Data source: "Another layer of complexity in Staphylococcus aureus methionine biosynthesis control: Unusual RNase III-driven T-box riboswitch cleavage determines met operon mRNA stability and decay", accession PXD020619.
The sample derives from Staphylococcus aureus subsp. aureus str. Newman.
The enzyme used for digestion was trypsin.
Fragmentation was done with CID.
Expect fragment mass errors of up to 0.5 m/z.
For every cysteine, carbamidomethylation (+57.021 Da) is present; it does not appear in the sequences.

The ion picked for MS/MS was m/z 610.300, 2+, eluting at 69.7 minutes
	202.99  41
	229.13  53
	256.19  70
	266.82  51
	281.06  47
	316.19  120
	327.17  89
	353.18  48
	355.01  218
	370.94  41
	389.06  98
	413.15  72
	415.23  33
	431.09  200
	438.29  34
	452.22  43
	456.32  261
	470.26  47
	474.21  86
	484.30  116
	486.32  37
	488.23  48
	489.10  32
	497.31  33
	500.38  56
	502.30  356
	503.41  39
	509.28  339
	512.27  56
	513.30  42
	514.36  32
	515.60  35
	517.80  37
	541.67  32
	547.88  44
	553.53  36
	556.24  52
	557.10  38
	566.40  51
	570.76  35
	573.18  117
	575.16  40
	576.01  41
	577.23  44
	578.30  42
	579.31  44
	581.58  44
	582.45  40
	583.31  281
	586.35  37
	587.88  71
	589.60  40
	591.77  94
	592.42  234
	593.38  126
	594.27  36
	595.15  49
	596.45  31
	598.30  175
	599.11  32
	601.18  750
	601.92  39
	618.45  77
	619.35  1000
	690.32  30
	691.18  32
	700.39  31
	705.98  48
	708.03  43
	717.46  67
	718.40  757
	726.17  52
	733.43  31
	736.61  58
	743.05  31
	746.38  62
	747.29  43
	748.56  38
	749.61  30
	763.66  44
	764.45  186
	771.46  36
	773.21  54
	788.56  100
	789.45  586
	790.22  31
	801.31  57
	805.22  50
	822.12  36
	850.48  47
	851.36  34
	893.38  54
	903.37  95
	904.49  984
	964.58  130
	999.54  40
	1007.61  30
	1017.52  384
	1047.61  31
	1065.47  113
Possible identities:
1. SDIDAVYEATK[Label:13C(6)15N(2)], probability 99%
Monoisotopic mass: 1218.5859 Da
Explained intensity: 64%
Bond coverage: 9 of 10
Source protein: 2-isopropylmalate synthase (leuA, A6QIQ3)
Position in protein: 79-89
Precursor neutral mass: 1218.585 Da
Residues whose order the peaks leave open: S1-D2
Assignments:
256.19: y_2
316.19: b_3
327.17: y_3
413.15: b_4-18
431.09: b_4
438.29: y_4-18
456.32: y_4
474.21: a_5
484.30: b_5-18
502.30: b_5
503.41: b_5 iso1
509.28: y_9(2+)
583.31: b_6-18
601.18: precursor-18(2+)
619.35: y_5
700.39: y_6-18
718.40: y_6
746.38: b_7-18
764.45: b_7
771.46: y_7-18
789.45: y_7
893.38: b_8
904.49: y_8
964.58: b_9
999.54: y_9-18
1017.52: y_9
1065.47: b_10